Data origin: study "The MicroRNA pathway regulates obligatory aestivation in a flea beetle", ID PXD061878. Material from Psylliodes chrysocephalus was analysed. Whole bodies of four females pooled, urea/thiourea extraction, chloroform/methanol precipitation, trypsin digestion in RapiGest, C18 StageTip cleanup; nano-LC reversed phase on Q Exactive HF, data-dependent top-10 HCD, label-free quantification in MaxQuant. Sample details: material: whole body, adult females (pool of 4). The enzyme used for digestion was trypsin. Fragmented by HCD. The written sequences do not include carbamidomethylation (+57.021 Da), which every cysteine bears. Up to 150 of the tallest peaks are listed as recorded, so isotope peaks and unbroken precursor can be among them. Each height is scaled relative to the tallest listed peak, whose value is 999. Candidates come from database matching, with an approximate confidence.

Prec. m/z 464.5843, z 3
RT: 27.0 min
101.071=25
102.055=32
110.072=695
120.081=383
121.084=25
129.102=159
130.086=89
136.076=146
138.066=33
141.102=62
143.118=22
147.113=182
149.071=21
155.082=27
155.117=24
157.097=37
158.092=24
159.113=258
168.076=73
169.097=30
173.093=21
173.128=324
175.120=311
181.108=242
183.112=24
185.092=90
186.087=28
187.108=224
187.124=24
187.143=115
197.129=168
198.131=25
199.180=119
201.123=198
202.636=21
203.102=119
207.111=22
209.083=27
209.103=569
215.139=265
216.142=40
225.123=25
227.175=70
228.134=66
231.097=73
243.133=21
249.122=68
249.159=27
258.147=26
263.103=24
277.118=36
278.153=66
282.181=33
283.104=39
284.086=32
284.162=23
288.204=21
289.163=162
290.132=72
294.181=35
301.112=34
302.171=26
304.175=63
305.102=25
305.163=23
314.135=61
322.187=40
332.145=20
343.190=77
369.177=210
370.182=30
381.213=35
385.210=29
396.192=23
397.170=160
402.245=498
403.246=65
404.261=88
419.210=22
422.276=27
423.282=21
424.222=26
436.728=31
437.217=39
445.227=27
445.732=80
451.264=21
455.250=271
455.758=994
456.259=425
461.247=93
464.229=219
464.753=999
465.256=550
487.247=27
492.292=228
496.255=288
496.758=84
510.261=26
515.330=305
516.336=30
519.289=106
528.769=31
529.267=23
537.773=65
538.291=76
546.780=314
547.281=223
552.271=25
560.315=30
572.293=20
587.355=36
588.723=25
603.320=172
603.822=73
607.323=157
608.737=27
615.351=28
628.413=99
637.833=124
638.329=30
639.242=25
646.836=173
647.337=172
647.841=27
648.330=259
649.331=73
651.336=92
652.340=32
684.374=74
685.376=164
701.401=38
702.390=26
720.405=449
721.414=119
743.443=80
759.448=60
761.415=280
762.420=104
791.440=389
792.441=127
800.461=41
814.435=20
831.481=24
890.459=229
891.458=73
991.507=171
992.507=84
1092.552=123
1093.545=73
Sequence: VSLTTQ(deam)LEDTKR - 0.99
Modifications: deamidation on Q6 | Monoisotopic mass: 1390.7304 Da | Error: +0.5 ppm | Explained intensity: 26% | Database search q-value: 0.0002 | Protein: Myosin heavy chain, muscle (PSYICH_LOCUS1747, A0A9P0CBR1) | Precursor neutral mass: 1390.731 Da | Residues the ladder does not order: T10-K11
Matched peaks: [(102.055, "immonium E"), (158.092, "y1-NH3"), (159.113, "a2"), (169.097, "b2-H2O"), (175.120, "y1"), (187.108, "b2"), (202.636, "y3++"), (282.181, "b3-H2O"), (284.162, "int. SLT-H2O"), (302.171, "int. SLT"), (314.135, "int. TTQ(deam)-H2O"), (332.145, "int. TTQ(deam)"), (381.213, "y6++"), (404.261, "y3"), (436.728, "y7-H2O++"), (437.217, "y7-NH3++"), (445.227, "int. LTTQ(deam)"), (445.732, "y7++"), (487.247, "y8-H2O++"), (496.255, "y8++"), (496.758, "y8++ iso1"), (519.289, "y4"), (537.773, "y9-H2O++"), (546.780, "y9++"), (547.281, "y9++ iso1"), (603.320, "y10++"), (603.822, "y10++ iso1"), (637.833, "y11-H2O++"), (638.329, "y11-H2O++ iso1"), (646.836, "y11++"), (647.337, "y11++ iso1"), (647.841, "y11++ iso2"), (648.330, "y5"), (649.331, "y5 iso1"), (761.415, "y6"), (762.420, "y6 iso1"), (890.459, "y7"), (891.458, "y7 iso1"), (991.507, "y8"), (992.507, "y8 iso1"), (1092.552, "y9")]